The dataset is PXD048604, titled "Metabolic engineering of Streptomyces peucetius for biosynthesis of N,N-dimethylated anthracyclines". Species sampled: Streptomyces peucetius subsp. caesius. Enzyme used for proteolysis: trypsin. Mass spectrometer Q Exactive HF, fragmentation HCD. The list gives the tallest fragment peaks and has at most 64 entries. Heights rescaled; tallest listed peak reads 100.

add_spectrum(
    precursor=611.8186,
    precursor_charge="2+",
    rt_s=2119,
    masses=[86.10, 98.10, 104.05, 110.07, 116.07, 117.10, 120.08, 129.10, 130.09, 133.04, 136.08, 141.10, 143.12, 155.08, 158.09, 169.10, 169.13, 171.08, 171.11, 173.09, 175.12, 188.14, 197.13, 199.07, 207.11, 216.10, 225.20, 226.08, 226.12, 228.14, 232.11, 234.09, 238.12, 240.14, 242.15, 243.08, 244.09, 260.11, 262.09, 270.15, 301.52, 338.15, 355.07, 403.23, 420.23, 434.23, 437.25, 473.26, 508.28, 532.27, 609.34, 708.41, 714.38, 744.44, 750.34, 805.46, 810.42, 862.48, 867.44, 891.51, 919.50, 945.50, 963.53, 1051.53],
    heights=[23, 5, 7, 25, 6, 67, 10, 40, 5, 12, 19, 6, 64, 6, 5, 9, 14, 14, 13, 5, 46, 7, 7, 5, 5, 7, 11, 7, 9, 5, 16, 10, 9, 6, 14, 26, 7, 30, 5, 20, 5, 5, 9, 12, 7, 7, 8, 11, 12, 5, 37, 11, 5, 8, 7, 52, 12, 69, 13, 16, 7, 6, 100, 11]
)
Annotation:
175.12 y(1) +R
437.25 y(3) +YV
508.28 y(4) +A
609.34 y(5) +T
708.41 y(6) +V
805.46 y(7) +P
403.23 y(7)++
862.48 y(8) +G
963.53 y(9) +T
260.11 b(2) +VC(cam)
158.09 y(1)-NH3
473.26 y(9)-H2O++
232.11 a(2)
155.08 internal-GP
169.13 internal-PV-CO
173.09 internal-TA
197.13 internal-PV
234.09 internal-C(cam)T-CO
262.09 internal-C(cam)T
133.04 C(cam) immonium
136.08 Y immonium
Ranking:
- VC(cam)TGPVTAYVR [0.99]
Chemical formula: C53H87N15O16S
Error: +4.1 ppm
Backbone bonds with an ion: 8 of 10
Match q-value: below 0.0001
Protein: Shikimate dehydrogenase (OGH68_06135, A0ABY6I2F7)
Organism: Streptomyces peucetius
Precursor neutral mass: 1221.623 Da